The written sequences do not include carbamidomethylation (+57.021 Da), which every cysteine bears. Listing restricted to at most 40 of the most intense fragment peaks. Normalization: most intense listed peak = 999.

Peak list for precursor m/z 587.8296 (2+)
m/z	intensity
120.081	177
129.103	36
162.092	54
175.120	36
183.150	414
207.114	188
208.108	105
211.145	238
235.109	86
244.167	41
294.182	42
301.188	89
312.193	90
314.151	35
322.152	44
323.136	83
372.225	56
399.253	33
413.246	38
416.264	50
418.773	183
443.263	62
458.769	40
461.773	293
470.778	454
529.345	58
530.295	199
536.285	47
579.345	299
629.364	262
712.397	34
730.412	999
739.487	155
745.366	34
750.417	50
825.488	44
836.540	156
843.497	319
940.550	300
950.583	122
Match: FSPLTVSAAGPK, probability 99%
Modifications: none | Formula: C54H87N13O16 | Precursor mass error: +4.5 ppm | Matched intensity: 74% | Bonds covered: 9 of 11 | Protein: Lysine-specific demethylase 9 (RSBN1, Q5VWQ0) | Residues: 173-184 | Species: Homo sapiens | Order not fixed by the main ion series: F1-S2, P11-K12
Peak labels:
y8 730.41
y10²⁺ 470.78
internal PL-CO 183.15
y9 843.50
y10 940.55
y10-H2O²⁺ 461.77
y7 629.36
internal PL 211.15
y6 530.30
a2 207.11
imm(F) 120.08
internal PLT 312.19
y3 301.19
b2 235.11
y5 443.26
y4 372.23
y9-H2O 825.49
internal PLT-H2O 294.18
y2 244.17
y9-H2O²⁺ 413.25
y1-H2O 129.10
b3-H2O 314.15
y8-H2O 712.40

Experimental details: Organism: Homo sapiens. Fragmentation by HCD.